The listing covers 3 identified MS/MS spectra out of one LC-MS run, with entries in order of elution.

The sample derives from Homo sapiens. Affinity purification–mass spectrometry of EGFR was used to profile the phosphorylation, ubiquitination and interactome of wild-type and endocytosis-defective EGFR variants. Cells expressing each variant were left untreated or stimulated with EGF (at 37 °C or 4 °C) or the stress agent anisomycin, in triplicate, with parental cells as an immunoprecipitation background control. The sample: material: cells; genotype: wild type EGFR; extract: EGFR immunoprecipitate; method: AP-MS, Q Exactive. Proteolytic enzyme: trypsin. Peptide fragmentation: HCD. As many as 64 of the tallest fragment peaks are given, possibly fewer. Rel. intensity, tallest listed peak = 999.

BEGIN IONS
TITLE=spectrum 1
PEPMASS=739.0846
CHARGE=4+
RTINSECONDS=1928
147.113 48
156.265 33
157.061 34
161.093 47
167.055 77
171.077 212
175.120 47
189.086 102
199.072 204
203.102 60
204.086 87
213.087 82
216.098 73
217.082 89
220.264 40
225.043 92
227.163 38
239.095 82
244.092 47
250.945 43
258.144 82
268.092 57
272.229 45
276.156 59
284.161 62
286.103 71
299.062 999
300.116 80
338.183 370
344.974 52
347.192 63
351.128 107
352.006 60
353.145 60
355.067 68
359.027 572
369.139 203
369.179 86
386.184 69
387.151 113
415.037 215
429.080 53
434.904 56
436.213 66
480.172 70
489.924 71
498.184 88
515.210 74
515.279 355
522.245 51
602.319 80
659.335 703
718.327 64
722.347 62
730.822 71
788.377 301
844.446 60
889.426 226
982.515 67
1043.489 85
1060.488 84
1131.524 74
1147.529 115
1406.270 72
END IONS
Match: ESSTESSQSAKPVSGQDTSGNTEGSPAAEK [strong]
Assignments:
ion	m/z
y1	147.113
a2	189.086
b2-H2O	199.072
b2	217.082
y5 2+	258.144
y2	276.156
internal PVS	284.161
b3-H2O	286.103
y3	347.192
internal PAAE	369.179
y8-NH3 2+	386.184
b4-H2O	387.151
y9-H2O 2+	436.213
y5	515.279
y6	602.319
y7	659.335
y8	788.377
y9	889.426
y11	1060.488
y12	1147.529

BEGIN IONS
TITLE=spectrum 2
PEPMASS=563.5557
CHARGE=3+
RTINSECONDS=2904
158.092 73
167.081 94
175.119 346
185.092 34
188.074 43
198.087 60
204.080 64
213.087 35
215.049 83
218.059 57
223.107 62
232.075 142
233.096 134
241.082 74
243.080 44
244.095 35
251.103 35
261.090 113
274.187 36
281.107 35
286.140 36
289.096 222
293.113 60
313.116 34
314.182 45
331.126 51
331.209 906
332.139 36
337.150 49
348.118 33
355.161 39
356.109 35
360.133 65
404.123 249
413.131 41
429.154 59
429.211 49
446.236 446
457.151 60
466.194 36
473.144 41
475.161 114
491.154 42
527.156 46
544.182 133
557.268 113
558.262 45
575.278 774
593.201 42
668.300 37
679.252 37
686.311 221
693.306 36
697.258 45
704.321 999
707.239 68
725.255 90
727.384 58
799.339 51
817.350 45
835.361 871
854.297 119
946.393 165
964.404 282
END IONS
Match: AC[Carbamidomethyl]GADSYEMEEDGVR [very strong]
Assignments:
ion	m/z
y1-NH3	158.092
y1	175.119
a2	204.080
internal C[Carbamidomethyl]G	218.059
internal SY-CO	223.107
b2	232.075
internal EM-CO	233.096
internal EM-H2O	243.080
internal GAD	244.095
internal SY	251.103
internal EM	261.090
y2	274.187
b3	289.096
internal YE	293.113
y3-NH3	314.182
internal GADS	331.126
y3	331.209
a4	332.139
b4	360.133
internal C[Carbamidomethyl]GAD	404.123
y4-NH3	429.211
y4	446.236
b5-H2O	457.151
b5	475.161
b6-H2O	544.182
y5-H2O	557.268
y5	575.278
y6-H2O	686.311
a7	697.258
y6	704.321
b7-H2O	707.239
b7	725.255
y7-H2O	817.350
y7	835.361
b8	854.297
y8-H2O	946.393
y8	964.404

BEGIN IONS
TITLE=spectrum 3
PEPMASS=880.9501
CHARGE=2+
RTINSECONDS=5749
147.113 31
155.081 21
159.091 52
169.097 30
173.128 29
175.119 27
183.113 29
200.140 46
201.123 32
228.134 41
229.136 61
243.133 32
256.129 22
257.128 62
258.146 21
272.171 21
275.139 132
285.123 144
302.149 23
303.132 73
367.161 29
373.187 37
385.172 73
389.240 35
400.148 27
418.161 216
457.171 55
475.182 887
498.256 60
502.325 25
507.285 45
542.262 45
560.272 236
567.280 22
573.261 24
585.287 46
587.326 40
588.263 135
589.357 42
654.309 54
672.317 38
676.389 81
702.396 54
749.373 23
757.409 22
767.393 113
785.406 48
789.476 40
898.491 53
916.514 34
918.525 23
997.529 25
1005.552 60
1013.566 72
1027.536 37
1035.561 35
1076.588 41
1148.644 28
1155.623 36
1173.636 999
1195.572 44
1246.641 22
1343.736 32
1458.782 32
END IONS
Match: [Acetyl]-PYDGIPASEISSILEK [very strong]
Assignments:
ion	m/z
y1	147.113
internal PA	169.097
internal IS-CO	173.128
internal IS-H2O	183.113
internal IS	201.123
internal EI	243.133
internal PAS	256.129
y2-H2O	258.146
a2	275.139
b2-H2O	285.123
b2	303.132
internal PASE	385.172
y3	389.240
b3-H2O	400.148
b3	418.161
b4-H2O	457.171
b4	475.182
internal PASEI	498.256
y4	502.325
a5	560.272
internal PASEIS	585.287
y11 2+	587.326
b5	588.263
y5	589.357
y6	676.389
y7	789.476
y8	918.525
y9	1005.552
y10	1076.588
y11-H2O	1155.623
y11	1173.636
y13	1343.736
y14	1458.782